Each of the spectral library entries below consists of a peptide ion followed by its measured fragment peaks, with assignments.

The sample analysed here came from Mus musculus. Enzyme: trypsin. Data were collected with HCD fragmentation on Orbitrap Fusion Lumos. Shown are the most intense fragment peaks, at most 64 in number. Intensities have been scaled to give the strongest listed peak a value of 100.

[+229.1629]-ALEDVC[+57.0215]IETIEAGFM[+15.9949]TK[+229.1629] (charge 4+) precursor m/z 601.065
120.081   20% "imm(F)"
133.043   14% "imm(C(cam))"
159.092   2%
171.076   4%
178.199   12%
178.205   19%
187.144   9% "int(TI-CO)"
213.087   6% "int(ET-H2O)"
215.139   8% "int(TI)"
230.160   3% "y2-H2O²⁺"
230.170   12% "tag ion"
231.097   2% "int(ET)"
243.134   9% "int(LE)"
246.127   7%
280.166   2%
301.207   4% "b1"
303.678   3% "y3-H2O²⁺"
308.160   4%
326.171   7% "int(IET-H2O)"
344.182   4% "int(IET)"
376.276   28% "y1"
398.711   6%
403.165   3% "int(C[+57.0215]IE)"
413.729   3%
414.292   7% "b2"
455.214   2%
459.313   5% "y2-H2O"
470.271   2%
477.323   35% "y2"
486.201   2%
487.308   3%
505.319   6%
533.337   3%
542.350   3%
543.334   9% "b3"
560.316   3%
560.361   14% "y3-CH4SO"
586.376   3%
606.348   4% "y3-H2O"
624.359   11% "y3"
657.359   3%
658.361   100% "b4"
664.359   3%
691.397   2%
707.429   4% "y4-CH4SO"
729.433   3% "a5"
757.429   35% "b5"
764.450   15% "y5-CH4SO"
771.429   3% "y4"
817.476   2%
826.450   28%
828.448   10% "y5"
835.487   12% "y6-CH4SO"
889.465   7% "a6"
899.484   6% "y6"
917.459   30% "b6"
946.518   4%
964.528   7% "y7-CH4SO"
1010.518   3% "y7-H2O"
1028.527   5% "y7"
1030.543   5% "b7"
1031.609   6%
1159.585   3% "b8"
1242.622   4% "b9-H2O"
Est. probability: 99%

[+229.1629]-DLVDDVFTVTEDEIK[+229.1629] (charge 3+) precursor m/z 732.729
120.081   25% "imm(F)"
173.128   5% "int(TV-CO)"
178.203   5%
183.113   2% "int(TV-H2O)"
201.123   3% "int(TV)"
203.103   3% "int(TE-CO)"
221.128   1% "int(FT-CO)"
227.066   1% "int(ED-H2O)"
230.170   9% "tag ion"
231.061   2% "int(DD)"
231.097   3% "int(TE)"
231.113   9% "int(FT-H2O)"
245.077   3% "int(ED)"
248.181   1%
249.123   3% "int(FT)"
284.161   3% "int(TVT-H2O)"
302.171   1% "int(TVT)"
330.181   2%
345.197   5% "b1"
346.125   4% "int(TED)"
376.276   43% "y1"
394.205   1%
430.286   2% "a2"
443.740   1%
458.281   9% "b2"
475.167   1% "int(TEDE)"
489.360   24% "y2"
529.355   1% "a3"
557.350   13% "b3"
558.793   1%
559.294   1%
567.798   3%
594.329   1%
594.831   2%
600.392   5% "y3-H2O"
618.403   17% "y3"
672.377   13% "b4"
715.419   3% "y4-H2O"
769.392   1% "b5-H2O"
786.402   2%
787.404   100% "b5"
844.461   4% "y5-H2O"
858.478   4% "a6"
862.472   12% "y5"
868.462   1% "b6-H2O"
886.472   56% "b6"
945.507   1% "y6-H2O"
946.512   2% "y6-H2O iso1"
963.519   22% "y6"
1005.545   3% "a7"
1033.540   15% "b7"
1044.577   1% "y7-H2O"
1062.589   4% "y7"
1090.567   2%
1091.566   2%
1106.591   1% "a8"
1116.577   18% "b8-H2O"
1117.581   19% "b8-H2O iso1"
1134.588   5% "b8"
1135.590   6% "b8 iso1"
1163.636   2% "y8"
1164.639   2% "y8 iso1"
1215.645   1% "b9-H2O"
1216.647   2% "b9-H2O iso1"
Est. probability: 99%

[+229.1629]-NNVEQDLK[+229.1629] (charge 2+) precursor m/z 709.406
136.076   12%
152.057   13%
169.134   6%
173.150   7%
175.119   8%
176.160   5%
178.198   22%
178.204   86%
181.097   5%
188.160   7%
230.170   95% "tag ion"
247.197   7%
273.213   5%
289.097   7%
301.208   8%
315.146   8%
316.218   11% "a1"
344.213   33% "b1"
372.244   5%
376.276   54% "y1"
386.183   7%
430.261   18% "a2"
433.298   6%
443.281   9%
458.257   50% "b2"
459.240   7%
489.360   85% "y2"
521.790   8%
529.330   23% "a3"
557.325   27% "b3"
604.387   26% "y3"
647.431   6%
658.372   12% "a4"
663.300   7%
686.367   34% "b4"
700.401   5% "precursor-H2O²⁺"
700.893   43% "precursor-NH3²⁺"
715.419   5% "y4-NH3"
732.445   24% "y4"
786.432   7% "a5"
814.426   18% "b5"
831.446   5%
843.476   8% "y5-H2O"
861.488   38% "y5"
871.473   8%
909.451   5%
912.423   15% "b6-NH3"
929.452   100% "b6"
945.519   6%
960.555   13% "y6"
996.531   5%
1042.537   16% "b7"
1057.575   5% "y7-NH3"
1060.547   12%
1074.599   14% "y7"
1166.550   10%
1171.615   6%
1188.641   22%
1242.655   15%
1245.667   18%
1259.679   39%
1260.678   51%
1262.688   53%
1263.685   71%
Est. probability: 99%

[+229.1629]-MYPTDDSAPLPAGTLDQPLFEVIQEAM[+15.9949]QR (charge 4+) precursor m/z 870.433
120.081   28% "imm(F)"
136.076   13% "imm(Y)"
169.097   11% "int(AP)"
175.119   10% "y1"
178.201   47%
178.207   10%
183.149   21% "int(PL-CO)"
211.144   16% "int(PL)"
226.118   8% "int(QP)"
230.170   22% "tag ion"
277.119   11% "int(FE)"
300.082   10%
303.177   8% "y2"
309.156   10%
327.166   8% "int(PAGT)"
361.211   28% "b1"
376.276   43%
422.240   8%
429.161   9% "int(PTDD)"
447.240   8%
457.252   16% "y4-CH4SO"
489.361   15%
496.278   12% "a2"
502.223   10%
511.229   10%
521.250   17% "y4"
524.274   73% "b2"
555.278   24% "int(PAGTLD)"
586.294   14% "y5-CH4SO"
603.403   11%
650.292   17% "y5"
665.327   13%
683.337   22%
714.353   28% "y6-CH4SO"
722.375   19% "b4"
731.462   22%
778.352   26% "y6"
827.438   32% "y7-CH4SO"
830.531   9%
837.402   40% "b5"
891.436   29% "y7"
893.473   31%
926.506   22% "y8-CH4SO"
934.475   13%
952.428   46% "b6"
990.507   12% "y8"
1021.450   38% "b7-H2O"
1039.461   44% "b7"
1055.548   18% "y9-CH4SO"
1064.498   9%
1082.503   27% "a8"
1092.485   13% "b8-H2O"
1110.497   100% "b8"
1119.546   16% "y9"
1202.618   30% "y10-CH4SO"
1266.612   13% "y10"
1292.640   11% "a10"
1315.693   9% "y11-CH4SO"
1320.634   26% "b10"
1412.754   42% "y12-CH4SO"
1476.752   25% "y12"
1523.791   8%
1540.812   8% "y13-CH4SO"
1656.842   8%
Est. probability: 99%